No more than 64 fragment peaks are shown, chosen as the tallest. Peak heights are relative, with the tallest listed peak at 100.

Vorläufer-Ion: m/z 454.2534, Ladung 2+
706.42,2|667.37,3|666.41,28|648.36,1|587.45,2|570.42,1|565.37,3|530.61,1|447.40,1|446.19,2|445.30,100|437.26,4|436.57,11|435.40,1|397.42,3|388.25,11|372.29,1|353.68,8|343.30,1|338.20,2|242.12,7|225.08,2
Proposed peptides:
1. LQTQVYR: 99%
Modifications: none; Formula: C40H66N12O12; Error: -0.1 ppm; Explained intensity: 76%; Bond coverage: 4 of 6; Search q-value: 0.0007; Neutral mass: 906.492 Da
Interpreted peaks: 225.08 -> b2-NH3, 242.12 -> b2, 338.20 -> y2, 437.26 -> y3, 445.30 -> precursor-H2O^2+, 565.37 -> y4, 570.42 -> b5, 666.41 -> y5, 667.37 -> y5 13C

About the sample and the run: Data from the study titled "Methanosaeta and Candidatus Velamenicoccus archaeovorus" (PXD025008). Experimental condition: run type: fraction series; organism: Methanosaeta and Candidatus Velamenicoccus archaeovorus (enrichment culture); material: cells; medium: methanogenic medium with limonene as carbon source; fraction: gel slice 10. Proteins were cut into peptides with trypsin. Fragment spectra were generated by CID and measured on LTQ Orbitrap Velos. Fragment m/z values are accurate only to about 0.5.